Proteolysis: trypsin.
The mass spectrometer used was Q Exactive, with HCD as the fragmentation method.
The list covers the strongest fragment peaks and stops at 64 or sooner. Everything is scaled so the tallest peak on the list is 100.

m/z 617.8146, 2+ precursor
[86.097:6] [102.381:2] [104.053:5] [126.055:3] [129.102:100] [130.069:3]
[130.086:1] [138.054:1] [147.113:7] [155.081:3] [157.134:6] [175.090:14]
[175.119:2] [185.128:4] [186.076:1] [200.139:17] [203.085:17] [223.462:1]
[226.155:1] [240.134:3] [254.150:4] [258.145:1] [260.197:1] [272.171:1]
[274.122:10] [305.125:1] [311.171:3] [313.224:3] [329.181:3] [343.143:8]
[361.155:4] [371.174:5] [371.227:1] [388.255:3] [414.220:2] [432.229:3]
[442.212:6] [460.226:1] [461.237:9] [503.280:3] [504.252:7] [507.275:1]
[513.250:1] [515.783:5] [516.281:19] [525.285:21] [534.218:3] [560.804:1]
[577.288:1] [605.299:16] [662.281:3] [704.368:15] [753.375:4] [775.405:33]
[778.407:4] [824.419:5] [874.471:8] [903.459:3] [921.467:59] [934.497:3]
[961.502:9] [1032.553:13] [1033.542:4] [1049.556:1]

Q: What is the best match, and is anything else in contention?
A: MAASVAVTSQNR
How sure: 99%
Not ruled out: none in contention

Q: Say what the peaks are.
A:
  104.053 immonium M
  175.090 a2
  175.119 y1
  203.085 b2
  240.134 internal-ASV-H2O
  258.145 internal-ASV
  274.122 b3
  329.181 internal-AASV
  343.143 b4-H2O
  361.155 b4
  371.227 internal-VAVT
  432.229 a5
  442.212 b5-H2O
  460.226 b5
  504.252 y4
  513.250 b6-H2O
  605.299 y5
  704.368 y6
  775.405 y7
  874.471 y8
  961.502 y9
  1032.553 y10
Probably mixed in: LAKPASYDQIK [z=2] - y1 147.113, b2 185.128, y2 260.197, b3 313.224, y3 388.255, y4 503.280, y6 753.375, y7 824.419, y8 921.467, y9 1049.556